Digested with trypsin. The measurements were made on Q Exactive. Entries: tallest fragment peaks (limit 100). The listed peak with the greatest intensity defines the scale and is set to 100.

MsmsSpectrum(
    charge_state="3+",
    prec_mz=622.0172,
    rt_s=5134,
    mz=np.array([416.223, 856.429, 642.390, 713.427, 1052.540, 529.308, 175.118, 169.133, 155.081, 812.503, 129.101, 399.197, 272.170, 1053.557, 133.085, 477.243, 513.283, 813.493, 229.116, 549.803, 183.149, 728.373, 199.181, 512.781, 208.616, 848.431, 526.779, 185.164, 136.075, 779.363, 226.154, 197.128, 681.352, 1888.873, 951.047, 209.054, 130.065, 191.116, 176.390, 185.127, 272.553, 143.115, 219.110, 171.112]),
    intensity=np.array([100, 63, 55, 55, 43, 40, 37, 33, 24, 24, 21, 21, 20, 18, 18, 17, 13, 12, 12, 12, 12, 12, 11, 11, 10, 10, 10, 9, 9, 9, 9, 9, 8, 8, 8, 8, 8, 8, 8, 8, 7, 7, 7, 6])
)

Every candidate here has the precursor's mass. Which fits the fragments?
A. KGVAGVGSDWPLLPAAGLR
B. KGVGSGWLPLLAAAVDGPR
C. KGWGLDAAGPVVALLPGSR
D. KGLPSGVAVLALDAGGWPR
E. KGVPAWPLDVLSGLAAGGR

Chosen: C (KGWGLDAAGPVVALLPGSR). Tally of matched b and y ions: 1 for A, 2 for B, 12 for C, 2 for D and 1 for E.

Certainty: very high, 99%
Identified fragments:
ion	m/z
int(GP)	155.08
int(PV-CO)	169.13
int(GL)	171.11
y(1)+	175.12
int(AL)	185.13
int(PV)	197.13
y(4)++	208.62
int(LD)	229.12
y(4)-NH3+	399.20
y(4)+	416.22
b(10)++	477.24
b(11)++	526.78
y(5)+	529.31
y(6)+	642.39
y(7)+	713.43
b(7)+	728.37
y(8)+	812.50
b(9)+	856.43
b(11)+	1052.54